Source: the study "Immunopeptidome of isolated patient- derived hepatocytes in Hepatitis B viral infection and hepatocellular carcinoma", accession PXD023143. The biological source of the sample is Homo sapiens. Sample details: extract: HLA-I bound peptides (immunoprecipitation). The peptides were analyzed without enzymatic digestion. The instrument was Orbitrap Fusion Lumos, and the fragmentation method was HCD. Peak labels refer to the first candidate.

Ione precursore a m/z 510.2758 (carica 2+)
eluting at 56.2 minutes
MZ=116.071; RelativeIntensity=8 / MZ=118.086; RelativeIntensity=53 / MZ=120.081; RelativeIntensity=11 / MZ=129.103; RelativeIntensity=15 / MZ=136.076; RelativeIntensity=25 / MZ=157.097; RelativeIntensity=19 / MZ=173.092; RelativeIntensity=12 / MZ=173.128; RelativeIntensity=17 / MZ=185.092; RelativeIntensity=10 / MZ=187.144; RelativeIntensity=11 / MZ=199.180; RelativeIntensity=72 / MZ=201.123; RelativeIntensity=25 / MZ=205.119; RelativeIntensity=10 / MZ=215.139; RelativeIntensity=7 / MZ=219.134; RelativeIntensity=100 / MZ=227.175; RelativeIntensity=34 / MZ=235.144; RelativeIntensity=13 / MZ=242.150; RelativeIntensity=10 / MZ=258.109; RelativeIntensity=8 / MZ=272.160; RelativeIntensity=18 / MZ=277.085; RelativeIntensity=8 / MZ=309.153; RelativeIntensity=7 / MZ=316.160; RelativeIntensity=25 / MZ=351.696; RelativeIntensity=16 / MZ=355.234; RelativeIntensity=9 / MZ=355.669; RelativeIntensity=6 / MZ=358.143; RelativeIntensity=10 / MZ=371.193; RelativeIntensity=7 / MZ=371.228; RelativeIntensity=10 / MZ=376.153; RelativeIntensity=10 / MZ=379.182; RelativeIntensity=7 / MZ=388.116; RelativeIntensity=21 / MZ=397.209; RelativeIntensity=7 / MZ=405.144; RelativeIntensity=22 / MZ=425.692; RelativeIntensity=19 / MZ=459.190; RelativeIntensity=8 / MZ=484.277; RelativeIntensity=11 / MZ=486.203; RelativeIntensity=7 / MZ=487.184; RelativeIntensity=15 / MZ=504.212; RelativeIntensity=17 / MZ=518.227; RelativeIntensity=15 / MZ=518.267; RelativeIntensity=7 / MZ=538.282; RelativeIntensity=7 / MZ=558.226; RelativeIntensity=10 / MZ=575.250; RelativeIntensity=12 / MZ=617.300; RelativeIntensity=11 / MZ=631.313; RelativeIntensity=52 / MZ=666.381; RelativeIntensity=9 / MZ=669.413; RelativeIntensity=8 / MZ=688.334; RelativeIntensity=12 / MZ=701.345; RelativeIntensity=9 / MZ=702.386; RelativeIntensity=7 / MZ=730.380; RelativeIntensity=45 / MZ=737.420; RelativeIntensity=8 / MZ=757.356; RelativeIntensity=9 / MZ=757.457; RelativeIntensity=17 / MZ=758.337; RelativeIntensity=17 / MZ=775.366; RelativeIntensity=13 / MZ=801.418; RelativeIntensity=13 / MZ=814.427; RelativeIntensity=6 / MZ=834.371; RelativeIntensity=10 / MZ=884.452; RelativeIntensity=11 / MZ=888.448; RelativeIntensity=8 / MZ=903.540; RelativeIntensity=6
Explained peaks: y1 at 118.086; internal-AT at 173.092; a2 at 199.180; y2-H2O at 201.123; y2 at 219.134; b2 at 227.175; internal-LQ at 242.150; internal-QE at 258.109; y3-H2O at 272.160; internal-EM(+15.99) at 277.085; b3 at 355.234; internal-EM(+15.99)V-H2O at 358.143; internal-LQE at 371.193; y4-H2O at 371.228; internal-EM(+15.99)V at 376.153; internal-QEM(+15.99) at 405.144; b4 at 484.277; internal-QEM(+15.99)V at 504.212; internal-LQEM(+15.99) at 518.227; y5-H2O at 518.267; b5 at 631.313; b6-CH4SO at 666.381; a6 at 702.386; b6 at 730.380; b7-CH4SO at 737.420; y7-H2O at 775.366; b7 at 801.418; b8-H2O at 884.452; y8-H2O at 888.448
Possible peptides:
* ILQEM(+15.99)VATV (99%)
Modified residues: oxidation on M5; Formula: C44H78N10O15S; Monoisotopic mass: 1018.5369 Da; Explained intensity: 60%; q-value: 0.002; Source protein: Glycerol-3-phosphate acyltransferase 1, mitochondrial (GPAM, Q9HCL2); Location: 173-181; Neutral mass: 1018.537 Da; Order not fixed by the main ion series: none